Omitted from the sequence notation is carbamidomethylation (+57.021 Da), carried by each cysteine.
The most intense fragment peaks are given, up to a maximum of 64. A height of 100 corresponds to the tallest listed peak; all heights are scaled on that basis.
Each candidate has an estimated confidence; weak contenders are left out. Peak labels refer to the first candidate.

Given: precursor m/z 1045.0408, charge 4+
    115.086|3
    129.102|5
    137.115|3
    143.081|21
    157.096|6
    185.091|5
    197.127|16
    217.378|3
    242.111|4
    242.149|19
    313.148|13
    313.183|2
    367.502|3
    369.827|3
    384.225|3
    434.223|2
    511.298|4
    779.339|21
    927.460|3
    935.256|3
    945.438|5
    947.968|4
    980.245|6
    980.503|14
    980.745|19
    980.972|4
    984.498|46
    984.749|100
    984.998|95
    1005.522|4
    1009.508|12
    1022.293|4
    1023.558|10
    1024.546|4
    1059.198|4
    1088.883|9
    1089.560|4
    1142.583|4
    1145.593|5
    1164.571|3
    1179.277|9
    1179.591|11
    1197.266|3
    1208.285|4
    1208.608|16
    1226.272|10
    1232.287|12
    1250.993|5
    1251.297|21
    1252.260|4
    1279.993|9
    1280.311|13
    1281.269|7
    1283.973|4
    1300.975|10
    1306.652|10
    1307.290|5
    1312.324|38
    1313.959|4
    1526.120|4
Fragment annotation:
984.749  y36(4+) iso1
984.998  y36(4+) iso2
984.498  y36(4+)
1312.324  y36(3+)
143.081  b2
242.149  b3
313.148  int PSGA
1179.591  b34(3+)
1023.558  y18(2+)
1179.277  y31(3+)
1279.993  y35(3+)
1088.883  y28(3+)
1250.993  y34(3+)
129.102  y1-H2O
1145.593  y30(3+)
1208.285  y32(3+)
242.111  int PSG
511.298  y4
115.086  a2
Putative peptide: AAVPSGASTGIYEALELRDNDKTRYMGKGVSKAVEHINK via the M+1 peak
Confidence: 85%
Competing matches: none found
PTMs: none
Monoisotopic mass: 4175.1433 Da
Protein's organism: Homo sapiens

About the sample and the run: Species sampled: Homo sapiens. Sample conditions: material: cell lysate; method: SILAC, Q Exactive; silac pair: MCF-10A vs MCF-7. Protease for the digest: trypsin. The technique used to fragment the peptides was HCD.